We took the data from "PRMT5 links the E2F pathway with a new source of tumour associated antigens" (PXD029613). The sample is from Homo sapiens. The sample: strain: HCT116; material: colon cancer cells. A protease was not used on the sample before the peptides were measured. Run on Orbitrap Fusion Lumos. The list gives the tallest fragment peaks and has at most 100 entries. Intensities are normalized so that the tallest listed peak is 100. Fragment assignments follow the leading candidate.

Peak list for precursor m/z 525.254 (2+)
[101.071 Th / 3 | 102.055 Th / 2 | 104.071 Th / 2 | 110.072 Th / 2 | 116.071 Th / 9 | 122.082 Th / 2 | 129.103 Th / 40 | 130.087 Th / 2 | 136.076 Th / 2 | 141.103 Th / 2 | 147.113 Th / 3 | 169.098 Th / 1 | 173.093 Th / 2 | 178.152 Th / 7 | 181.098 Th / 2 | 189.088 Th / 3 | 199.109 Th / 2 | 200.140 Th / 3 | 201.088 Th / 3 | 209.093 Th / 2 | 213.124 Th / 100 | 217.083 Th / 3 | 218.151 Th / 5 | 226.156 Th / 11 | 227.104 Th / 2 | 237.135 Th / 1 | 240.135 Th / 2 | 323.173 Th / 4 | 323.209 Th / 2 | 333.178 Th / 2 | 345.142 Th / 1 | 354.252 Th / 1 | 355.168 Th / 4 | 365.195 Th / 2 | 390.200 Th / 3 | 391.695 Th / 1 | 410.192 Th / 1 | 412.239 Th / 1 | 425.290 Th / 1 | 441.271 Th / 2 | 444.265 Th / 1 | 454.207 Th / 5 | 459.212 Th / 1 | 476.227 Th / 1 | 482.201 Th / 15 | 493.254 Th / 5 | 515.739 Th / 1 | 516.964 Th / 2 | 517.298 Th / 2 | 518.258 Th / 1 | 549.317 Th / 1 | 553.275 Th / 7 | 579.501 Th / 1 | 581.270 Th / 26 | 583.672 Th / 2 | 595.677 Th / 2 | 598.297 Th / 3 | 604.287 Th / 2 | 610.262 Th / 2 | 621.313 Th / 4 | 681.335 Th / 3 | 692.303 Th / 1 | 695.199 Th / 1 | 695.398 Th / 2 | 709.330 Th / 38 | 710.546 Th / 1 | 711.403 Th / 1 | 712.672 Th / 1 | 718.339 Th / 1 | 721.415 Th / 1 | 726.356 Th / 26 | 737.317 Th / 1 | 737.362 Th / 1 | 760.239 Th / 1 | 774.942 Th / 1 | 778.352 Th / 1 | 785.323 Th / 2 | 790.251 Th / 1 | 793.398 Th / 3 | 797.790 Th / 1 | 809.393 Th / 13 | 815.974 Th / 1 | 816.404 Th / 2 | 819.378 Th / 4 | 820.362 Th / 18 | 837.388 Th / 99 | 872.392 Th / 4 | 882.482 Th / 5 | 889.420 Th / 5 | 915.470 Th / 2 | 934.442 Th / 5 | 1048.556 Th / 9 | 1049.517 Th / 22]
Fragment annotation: 116.071 y1 +P, 213.124 y2 +P, 217.083 b2 +SE, 345.142 b3 +Q, 482.201 b4 +H, 581.270 b5 +V, 709.330 b6 +Q, 355.168 b6^2, 837.388 b7 +Q, 934.442 b8 +P, 323.173 y3-H2O, 816.404 y7-NH3, 692.303 b6-NH3, 819.378 b7-H2O, 820.362 b7-NH3, 410.192 b7-H2O^2, 459.212 b8-NH3^2, 189.088 a2, 454.207 a4, 553.275 a5, 681.335 a6, 809.393 a7, 237.135 HV internal, 365.195 QHV internal, 493.254 QHVQ internal, 101.071 Imm-Q, 102.055 Imm-E, 110.072 Imm-H
Candidates, best first:
1. SEQHVQQPP [99%]
Mods: none
Molecular formula: C44H68N14O16
Backbone bonds with an ion: 7 of 8
From protein: Aryl hydrocarbon receptor nuclear translocator (ARNT, P27540)
Taxon: Homo sapiens
Order not shown by the fragments: S1-E2